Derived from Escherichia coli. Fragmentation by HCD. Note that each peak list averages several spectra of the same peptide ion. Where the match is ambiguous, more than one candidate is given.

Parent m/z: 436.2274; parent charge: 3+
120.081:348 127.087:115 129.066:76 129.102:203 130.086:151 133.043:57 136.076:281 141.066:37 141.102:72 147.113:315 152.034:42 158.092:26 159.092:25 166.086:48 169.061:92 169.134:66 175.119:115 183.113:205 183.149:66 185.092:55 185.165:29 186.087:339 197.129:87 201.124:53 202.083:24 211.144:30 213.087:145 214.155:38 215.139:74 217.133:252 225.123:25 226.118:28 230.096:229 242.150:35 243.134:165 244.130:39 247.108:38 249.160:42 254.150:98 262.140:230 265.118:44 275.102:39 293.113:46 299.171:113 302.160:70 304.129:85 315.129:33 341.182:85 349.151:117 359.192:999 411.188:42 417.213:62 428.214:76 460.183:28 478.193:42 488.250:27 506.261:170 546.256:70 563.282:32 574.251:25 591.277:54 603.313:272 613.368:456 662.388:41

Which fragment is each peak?
y1 147.113, y2 262.140, y3 359.192, y4 506.261, y5 603.313, y5²⁺ 302.160, y10³⁺ 417.213, b2 186.087, b3 299.171, b4 428.214, b5 591.277, y1-H2O 129.102, y1-NH3 130.086, y2-H2O 244.130, y3-H2O 341.182, y4-H2O 488.250, b2-NH3 169.061, b4-NH3 411.188, b5-NH3 574.251, a2 158.092, a5 563.282, IP-CO internal 183.149, PD-CO internal 185.092, IP internal 211.144, PD internal 213.087, QI-CO internal 214.155, IE-CO internal 215.139, IE-H2O internal 225.123, QI internal 242.150, IE internal 243.134, EY-CO internal 265.118, EY-H2O internal 275.102, EY internal 293.113, imm(F) 120.081, imm(Y) 136.076

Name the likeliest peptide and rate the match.
1) GQIEYIPFPDK (confidence 99%)